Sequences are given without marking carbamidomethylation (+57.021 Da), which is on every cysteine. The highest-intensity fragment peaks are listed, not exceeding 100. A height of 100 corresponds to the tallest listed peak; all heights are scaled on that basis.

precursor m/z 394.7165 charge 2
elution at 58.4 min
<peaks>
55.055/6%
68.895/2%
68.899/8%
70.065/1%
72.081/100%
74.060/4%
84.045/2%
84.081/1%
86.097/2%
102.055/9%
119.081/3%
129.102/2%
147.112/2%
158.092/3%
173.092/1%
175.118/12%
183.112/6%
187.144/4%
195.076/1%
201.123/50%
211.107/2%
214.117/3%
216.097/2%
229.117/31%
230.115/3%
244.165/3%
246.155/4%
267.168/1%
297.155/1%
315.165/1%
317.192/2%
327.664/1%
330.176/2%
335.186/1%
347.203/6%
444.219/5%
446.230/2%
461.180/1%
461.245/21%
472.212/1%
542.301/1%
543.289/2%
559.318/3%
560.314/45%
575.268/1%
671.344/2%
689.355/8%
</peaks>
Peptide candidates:
1. VEVNTAR: 0.99
Chemical formula: C32H57N11O12; Calculated monoisotopic mass: 787.4188 Da; Mass error: -0.5 ppm; Matched intensity: 84%; Cleavages seen: 6 of 6; Protein: Guanine nucleotide-binding protein subunit gamma (gngt2b, E7F1F5); Organism: Danio rerio
Fragment assignments: 175.118 y1 +R, 246.155 y2 +A, 347.203 y3 +T, 461.245 y4 +N, 560.314 y5 +V, 689.355 y6 +E, 229.117 b2 +VE, 158.092 y1-NH3, 330.176 y3-NH3, 444.219 y4-NH3, 542.301 y5-H2O, 543.289 y5-NH3, 671.344 y6-H2O, 211.107 b2-H2O, 201.123 a2, 173.092 int TA, 214.117 int VN, 216.097 int NT, 297.155 int VNT-H2O, 315.165 int VNT, 72.081 Imm-V, 74.060 Imm-T, 84.045 Imm-E-H2O, 102.055 Imm-E

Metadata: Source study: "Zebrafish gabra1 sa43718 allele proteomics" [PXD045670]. The sample originates from Danio rerio. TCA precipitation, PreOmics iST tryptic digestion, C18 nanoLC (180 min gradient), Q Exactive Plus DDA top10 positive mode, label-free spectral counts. Enzyme used for proteolysis: trypsin.